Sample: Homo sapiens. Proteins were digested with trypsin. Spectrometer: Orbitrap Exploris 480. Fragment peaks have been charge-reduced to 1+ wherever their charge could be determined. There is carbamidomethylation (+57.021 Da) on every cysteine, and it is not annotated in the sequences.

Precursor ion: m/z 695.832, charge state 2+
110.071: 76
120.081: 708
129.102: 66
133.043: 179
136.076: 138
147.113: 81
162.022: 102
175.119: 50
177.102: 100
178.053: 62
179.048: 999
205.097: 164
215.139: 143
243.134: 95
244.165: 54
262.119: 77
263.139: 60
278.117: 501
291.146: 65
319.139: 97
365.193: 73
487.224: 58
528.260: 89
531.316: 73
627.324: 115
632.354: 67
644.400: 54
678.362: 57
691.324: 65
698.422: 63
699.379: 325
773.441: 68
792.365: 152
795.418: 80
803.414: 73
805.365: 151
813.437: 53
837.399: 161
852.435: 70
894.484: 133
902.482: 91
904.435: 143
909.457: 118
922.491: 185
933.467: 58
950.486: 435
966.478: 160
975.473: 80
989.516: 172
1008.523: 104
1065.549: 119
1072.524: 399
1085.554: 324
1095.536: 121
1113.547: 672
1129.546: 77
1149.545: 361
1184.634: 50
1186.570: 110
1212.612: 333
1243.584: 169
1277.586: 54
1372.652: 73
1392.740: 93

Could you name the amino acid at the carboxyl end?
That is cysteine (C).

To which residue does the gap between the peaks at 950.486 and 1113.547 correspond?
That is a gap of 163.061, so it matches tyrosine (Y) (residue mass 163.063).

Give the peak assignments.
179.05  y1
278.12  y2
691.32  y5
805.37  y6
904.44  y7
975.47  y8
1072.52  y9
1129.55  y10
1186.57  y11
1243.58  y12
205.10  b2
262.12  b3
319.14  b4
837.40  b9
950.49  b10
1113.55  b11
1212.61  b12
1095.54  b11-H2O
177.10  a2
291.15  a4
922.49  a10
1085.55  a11
263.14  int(YV)
365.19  int(NHL)
528.26  int(NHLY)
632.35  int(PAVNHL)
110.07  imm(H)
120.08  imm(F)
133.04  imm(C(cam))
136.08  imm(Y)

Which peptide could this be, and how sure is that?
FGGGPAVNHLYVC (0.99)

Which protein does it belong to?
Ubiquitin carboxyl-terminal hydrolase 20 (USP20, Q9Y2K6), residues 768 to 780.

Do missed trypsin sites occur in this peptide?
Missed sites: 0.